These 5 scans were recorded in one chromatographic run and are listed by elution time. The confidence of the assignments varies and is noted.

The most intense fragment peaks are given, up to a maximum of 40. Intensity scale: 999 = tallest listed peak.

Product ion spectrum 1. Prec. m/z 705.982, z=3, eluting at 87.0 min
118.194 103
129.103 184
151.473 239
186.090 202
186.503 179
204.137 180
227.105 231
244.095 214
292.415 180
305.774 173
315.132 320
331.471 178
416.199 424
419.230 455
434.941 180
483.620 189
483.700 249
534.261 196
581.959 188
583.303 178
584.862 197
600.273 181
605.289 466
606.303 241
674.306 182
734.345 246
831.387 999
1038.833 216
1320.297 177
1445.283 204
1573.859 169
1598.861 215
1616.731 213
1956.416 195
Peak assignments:
m/z 204.137: y(2) +GK
m/z 419.230: y(5) +GSA
m/z 534.261: y(6) +N[Deamidated]
m/z 605.289: y(7) +A
m/z 734.345: y(8) +E
m/z 831.387: y(9) +P
m/z 416.199: y(9)^2
m/z 186.090: b(2) +GQ
m/z 315.132: b(3) +E
m/z 129.103: y(1)-H2O
m/z 227.105: int PE
m/z 244.095: int GGE
Candidate: GQEADLEAGGEEVPEAN[Deamidated]GSAGK
Match confidence: fairly confident

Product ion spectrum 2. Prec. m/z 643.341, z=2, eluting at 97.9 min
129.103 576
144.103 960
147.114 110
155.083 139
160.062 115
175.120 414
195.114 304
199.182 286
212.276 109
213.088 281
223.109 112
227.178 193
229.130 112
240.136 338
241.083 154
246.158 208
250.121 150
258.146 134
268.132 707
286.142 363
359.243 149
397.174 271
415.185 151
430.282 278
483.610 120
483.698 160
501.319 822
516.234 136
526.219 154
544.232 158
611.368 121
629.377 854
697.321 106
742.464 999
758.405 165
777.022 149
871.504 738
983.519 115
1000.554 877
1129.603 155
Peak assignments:
m/z 175.120: y(1) +R
m/z 246.158: y(2) +A
m/z 359.243: y(3) +L
m/z 430.282: y(4) +A
m/z 501.319: y(5) +A
m/z 629.377: y(6) +Q
m/z 742.464: y(7) +L
m/z 871.504: y(8) +E
m/z 1000.554: y(9) +E
m/z 1129.603: y(10) +E
m/z 286.142: b(2) +[Formyl]-KE
m/z 415.185: b(3) +E
m/z 544.232: b(4) +E
m/z 229.130: y(2)-NH3
m/z 983.519: y(9)-NH3
m/z 268.132: b(2)-H2O
m/z 397.174: b(3)-H2O
m/z 526.219: b(4)-H2O
m/z 129.103: a(1)
m/z 258.146: a(2)
m/z 516.234: a(4)
Candidate: [Formyl]-KEEELQAALAR
Match confidence: fairly confident

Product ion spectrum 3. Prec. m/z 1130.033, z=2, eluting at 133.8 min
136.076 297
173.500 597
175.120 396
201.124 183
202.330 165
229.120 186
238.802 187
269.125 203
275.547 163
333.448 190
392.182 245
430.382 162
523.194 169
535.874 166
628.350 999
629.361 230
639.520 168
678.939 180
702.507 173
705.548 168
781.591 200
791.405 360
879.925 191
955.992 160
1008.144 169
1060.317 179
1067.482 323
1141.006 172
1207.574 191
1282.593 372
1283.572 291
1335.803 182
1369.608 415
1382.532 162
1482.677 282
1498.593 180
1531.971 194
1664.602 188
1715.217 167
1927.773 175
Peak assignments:
m/z 175.120: y(1) +R
m/z 628.350: y(6)
m/z 791.405: y(7) +Y
m/z 1067.482: y(9) +T[Formyl]M[Oxidation]
m/z 1282.593: y(12) +GGT
m/z 1369.608: y(13) +S
m/z 1482.677: y(14) +L
m/z 229.120: b(2) +DL
m/z 392.182: b(3) +Y
m/z 201.124: a(2)
m/z 136.076: immonium Y
Candidate: DLYANTVLSGGTT[Formyl]M[Oxidation]YPGIADR
Match confidence: tentative

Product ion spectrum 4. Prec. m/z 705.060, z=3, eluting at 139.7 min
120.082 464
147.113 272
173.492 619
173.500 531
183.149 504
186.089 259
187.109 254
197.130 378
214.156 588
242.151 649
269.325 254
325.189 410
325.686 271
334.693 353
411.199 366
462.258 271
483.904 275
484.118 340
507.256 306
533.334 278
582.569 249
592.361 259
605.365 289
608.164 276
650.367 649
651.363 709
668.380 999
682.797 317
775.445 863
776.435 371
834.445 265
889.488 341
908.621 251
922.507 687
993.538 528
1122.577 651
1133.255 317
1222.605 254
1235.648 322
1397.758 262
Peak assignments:
m/z 147.113: y(1) +K
m/z 533.334: y(4) +K[Carboxymethyl]TV
m/z 775.445: y(7) +GNA
m/z 922.507: y(8) +F
m/z 993.538: y(9) +A
m/z 1122.577: y(10) +E
m/z 1235.648: y(11) +L
m/z 242.151: b(2) +QL
m/z 668.380: b(6)
m/z 650.367: b(6)-H2O
m/z 214.156: a(2)
m/z 186.089: int AN
m/z 325.189: int NPI
m/z 411.199: int QANP
m/z 120.082: immonium F
Candidate: QLLQANPILEAFGNAK[Carboxymethyl]TVK
Match confidence: leaning

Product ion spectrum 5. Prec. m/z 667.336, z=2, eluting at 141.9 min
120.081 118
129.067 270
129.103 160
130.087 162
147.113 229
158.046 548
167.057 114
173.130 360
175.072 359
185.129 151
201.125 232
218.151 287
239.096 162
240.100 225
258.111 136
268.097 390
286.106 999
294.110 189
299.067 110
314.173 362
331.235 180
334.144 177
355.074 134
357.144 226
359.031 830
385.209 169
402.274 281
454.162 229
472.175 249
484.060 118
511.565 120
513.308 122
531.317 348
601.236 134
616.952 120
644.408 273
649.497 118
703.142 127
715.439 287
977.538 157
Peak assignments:
m/z 147.113: y(1) +K
m/z 218.151: y(2) +A
m/z 331.235: y(3) +L
m/z 402.274: y(4) +A
m/z 531.317: y(5) +E
m/z 644.408: y(6) +I
m/z 715.439: y(7) +A
m/z 977.538: y(9) +DF
m/z 158.046: b(1) +[Formyl]-E
m/z 286.106: b(2) +Q
m/z 357.144: b(3) +A
m/z 472.175: b(4) +D
m/z 129.103: y(1)-H2O
m/z 130.087: y(1)-NH3
m/z 201.125: y(2)-NH3
m/z 513.308: y(5)-H2O
m/z 268.097: b(2)-H2O
m/z 454.162: b(4)-H2O
m/z 601.236: b(5)-H2O
m/z 258.111: a(2)
m/z 185.129: int AI
m/z 314.173: int AIE
m/z 334.144: int ADF
m/z 385.209: int AIEA
m/z 120.081: immonium F
Candidate: [Formyl]-EQADFAIEALAK
Match confidence: leaning
Other possibilities: [Formyl]-EQADFALEALAK [doubtful]

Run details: Sample: Homo sapiens. Experimental condition: material: immortalized podocytes, streptavidin pulldown; treatment: BioID bait Cdc42; genotype: nucleotide-free mutant. Proteolysis was carried out with trypsin. The experiment used Orbitrap Fusion as its mass spectrometer.